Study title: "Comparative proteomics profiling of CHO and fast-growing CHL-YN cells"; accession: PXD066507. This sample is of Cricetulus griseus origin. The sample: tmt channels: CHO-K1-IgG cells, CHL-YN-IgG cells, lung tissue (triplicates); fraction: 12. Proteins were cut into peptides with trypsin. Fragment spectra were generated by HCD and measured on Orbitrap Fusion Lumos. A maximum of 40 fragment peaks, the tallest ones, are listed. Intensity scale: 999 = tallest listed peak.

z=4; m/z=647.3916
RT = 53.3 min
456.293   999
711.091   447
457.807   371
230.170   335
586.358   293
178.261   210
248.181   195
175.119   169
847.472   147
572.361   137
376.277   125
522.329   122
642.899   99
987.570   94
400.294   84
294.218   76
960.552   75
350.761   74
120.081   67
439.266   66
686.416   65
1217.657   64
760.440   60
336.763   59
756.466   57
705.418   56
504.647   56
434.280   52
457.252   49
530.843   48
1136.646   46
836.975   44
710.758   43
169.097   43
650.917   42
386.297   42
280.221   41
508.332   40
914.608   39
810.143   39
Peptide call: [+229.1629]-K[+229.1629]LVDEQLSSTVK[+229.1629]DPAIR, 0.99
Elemental formula: C106[13C]12H203N26[15N]3O34; Monoisotopic mass: 2585.5361 Da; Bonds covered: 10 of 16; Observed mass: 2585.537 Da
Annotation: 175.119 -> y1, 456.293 -> y4, 836.975 -> y13++, 294.218 -> b1++, 350.761 -> b2++, 400.294 -> b3++, 914.608 -> b4, 457.807 -> b4++, 522.329 -> b5++, 586.358 -> b6++, 642.899 -> b7++, 686.416 -> b8++, 711.091 -> b13+++, 439.266 -> y4-NH3, 169.097 -> internal-PA, 572.361 -> internal-VK[+229.1629]D, 230.170 -> whole tag